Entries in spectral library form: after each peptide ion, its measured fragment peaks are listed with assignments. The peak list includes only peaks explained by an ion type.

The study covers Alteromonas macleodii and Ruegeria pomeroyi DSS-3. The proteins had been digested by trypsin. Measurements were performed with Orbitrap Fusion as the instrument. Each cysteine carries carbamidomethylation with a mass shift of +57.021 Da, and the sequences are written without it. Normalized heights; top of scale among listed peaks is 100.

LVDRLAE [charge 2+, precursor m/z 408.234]
185.165 / 56 a2
213.159 / 9 b2
219.097 / 5 y2
371.202 / 4 int. VDR
484.287 / 10 b4
488.282 / 21 y4
586.285 / 4 y5-NH3
597.372 / 4 b5
603.309 / 100 y5
640.413 / 6 a6
668.408 / 5 b6
702.376 / 61 y6
Confidence: high

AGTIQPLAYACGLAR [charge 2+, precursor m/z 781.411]
159.076 / 2 int. GT
175.119 / 8 y1
183.148 / 3 int. PL-CO
187.144 / 5 int. TI-CO
197.128 / 3 int. TI-H2O
211.144 / 3 int. PL
212.103 / 12 b3-H2O
215.139 / 4 int. TI
230.113 / 19 b3
235.107 / 7 int. AY
242.150 / 7 int. IQ
246.156 / 2 y2
282.180 / 2 int. PLA
315.202 / 8 a4
325.187 / 15 b4-H2O
342.212 / 3 y3-NH3
343.197 / 7 b4
416.261 / 2 y4
453.248 / 6 b5-H2O
471.257 / 3 b5
546.291 / 3 y10²⁺
576.293 / 4 y5
647.331 / 9 y6
810.391 / 13 y7
881.429 / 12 y8
994.509 / 7 y9
1074.541 / 3 y10-NH3
1091.565 / 100 y10
1202.597 / 8 y11-NH3
1219.623 / 18 y11
Confidence: high